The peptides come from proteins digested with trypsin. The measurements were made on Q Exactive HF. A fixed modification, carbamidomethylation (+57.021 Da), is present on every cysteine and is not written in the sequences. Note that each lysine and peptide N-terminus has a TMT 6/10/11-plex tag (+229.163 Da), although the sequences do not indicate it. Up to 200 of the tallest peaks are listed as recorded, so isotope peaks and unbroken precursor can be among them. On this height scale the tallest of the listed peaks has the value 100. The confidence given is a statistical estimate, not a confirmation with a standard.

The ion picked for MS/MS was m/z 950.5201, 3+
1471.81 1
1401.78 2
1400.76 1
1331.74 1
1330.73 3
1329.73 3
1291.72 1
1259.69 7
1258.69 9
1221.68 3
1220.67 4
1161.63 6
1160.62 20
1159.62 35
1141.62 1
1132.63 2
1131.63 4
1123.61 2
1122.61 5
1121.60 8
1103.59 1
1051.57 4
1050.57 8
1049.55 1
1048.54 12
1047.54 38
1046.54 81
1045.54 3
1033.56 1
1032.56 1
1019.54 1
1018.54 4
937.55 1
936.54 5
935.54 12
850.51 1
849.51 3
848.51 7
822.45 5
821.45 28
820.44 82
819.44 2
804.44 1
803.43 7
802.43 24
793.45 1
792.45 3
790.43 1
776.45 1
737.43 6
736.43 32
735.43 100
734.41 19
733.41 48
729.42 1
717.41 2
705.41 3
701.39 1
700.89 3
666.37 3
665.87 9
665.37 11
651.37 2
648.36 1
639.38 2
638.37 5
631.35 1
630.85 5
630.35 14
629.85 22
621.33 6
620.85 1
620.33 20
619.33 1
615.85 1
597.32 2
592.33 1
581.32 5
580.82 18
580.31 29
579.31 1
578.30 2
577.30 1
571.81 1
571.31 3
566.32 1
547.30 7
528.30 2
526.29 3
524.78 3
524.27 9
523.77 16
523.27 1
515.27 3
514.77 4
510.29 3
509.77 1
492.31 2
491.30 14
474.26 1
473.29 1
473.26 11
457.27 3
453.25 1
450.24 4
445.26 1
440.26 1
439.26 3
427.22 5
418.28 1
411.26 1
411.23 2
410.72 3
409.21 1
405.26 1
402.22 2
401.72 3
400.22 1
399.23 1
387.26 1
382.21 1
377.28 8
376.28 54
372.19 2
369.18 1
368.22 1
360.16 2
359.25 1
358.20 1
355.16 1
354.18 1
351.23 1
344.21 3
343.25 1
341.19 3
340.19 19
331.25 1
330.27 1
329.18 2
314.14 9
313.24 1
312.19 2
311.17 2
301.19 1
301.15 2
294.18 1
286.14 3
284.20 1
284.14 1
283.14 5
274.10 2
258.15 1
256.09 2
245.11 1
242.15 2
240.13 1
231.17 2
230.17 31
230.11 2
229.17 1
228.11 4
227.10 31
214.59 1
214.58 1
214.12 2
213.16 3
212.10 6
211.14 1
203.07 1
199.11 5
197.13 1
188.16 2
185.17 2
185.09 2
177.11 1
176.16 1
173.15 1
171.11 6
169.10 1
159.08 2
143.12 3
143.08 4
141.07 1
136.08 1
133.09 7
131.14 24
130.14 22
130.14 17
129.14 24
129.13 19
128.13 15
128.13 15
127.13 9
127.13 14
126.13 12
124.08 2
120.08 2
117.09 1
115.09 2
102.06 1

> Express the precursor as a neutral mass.
2848.538 Da. Working: subtract the proton mass 1.00728 from the m/z, then multiply by 3.

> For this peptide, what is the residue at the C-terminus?
K = lysine.

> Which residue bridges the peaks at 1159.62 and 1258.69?
That is a gap of 99.07, so it matches valine (V) (residue mass 99.07).

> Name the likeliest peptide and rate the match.
NEFLSPELVAAASAVADSLPFDK
P(correct): 99%
Other contenders: none close

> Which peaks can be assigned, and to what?
immonium E 102.06, internal AA-CO 115.09, immonium F 120.08, reporter 126.13, reporter 127.13, reporter 127.13, reporter 128.13, reporter 128.13, reporter 129.13, reporter 129.14, reporter 130.14, reporter 130.14, reporter 131.14, internal AS-H2O 141.07, internal AA 143.08, internal VA-CO 143.12, internal AS 159.08, internal VA 171.11, internal SP 185.09, internal LV-CO 185.17, internal PE-CO 199.11, internal DS 203.07, internal LP 211.14, internal AAS-H2O 212.10, internal LV 213.16, internal AAA 214.12, internal PE 227.10, internal PE isotope 228.11, internal AAS 230.11, cleaved tag 230.17, cleaved tag isotope 231.17, internal SAV-H2O 240.13, internal VAA 242.15, internal ADS-H2O 256.09, internal SAV 258.15, internal ADS 274.10, internal LVA 284.20, internal VAD 286.14, internal AAAS 301.15, internal SPE 314.14, internal ASAV 329.18, internal PEL 340.19, internal PEL isotope 341.19, b1 344.21, y1-NH3 359.25, internal PFD 360.16, y4^2+ 368.22, y1 376.28, y1 isotope 377.28, internal LSPE 427.22, internal PELV 439.26, internal PELV isotope 440.26, a2 445.26, b2 473.26, y2-H2O 473.29, b2 isotope 474.26, y2 491.30, y2 isotope 492.31, internal PELVA 510.29, a3 592.33, b3 620.33, b3 isotope 621.33, y3 638.37, y3 isotope 639.38, a4 705.41, y4-H2O 717.41, b4 733.41, b4 isotope 734.41, y4 735.43, y4 isotope 736.43, y4 2nd isotope 737.43, a5 792.45, a5 isotope 793.45, b5-H2O 802.43, b5-H2O isotope 803.43, b5-H2O 2nd isotope 804.44, b5 820.44, b5 isotope 821.45, b5 2nd isotope 822.45, y5 848.51, y5 isotope 849.51, y5 2nd isotope 850.51, y6 935.54, y6 isotope 936.54, y6 2nd isotope 937.55, a7 1018.54, a7 isotope 1019.54, y7-H2O 1032.56, y7-H2O isotope 1033.56, b7 1046.54, b7 isotope 1047.54, b7 2nd isotope 1048.54, b7 3rd isotope 1049.55, y7 1050.57, y7 isotope 1051.57, y8-H2O 1103.59, y8 1121.60, y8 isotope 1122.61, y8 2nd isotope 1123.61, a8 1131.63, a8 isotope 1132.63, b8-H2O 1141.62, b8 1159.62, b8 isotope 1160.62, b8 2nd isotope 1161.63, y9 1220.67, y9 isotope 1221.68, b9 1258.69, b9 isotope 1259.69, y10 1291.72, b10 1329.73, b10 isotope 1330.73, b10 2nd isotope 1331.74, b11 1400.76, b12 1471.81

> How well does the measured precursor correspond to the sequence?
Since the calculated m/z is 950.5161, the error works out to +4.2 ppm.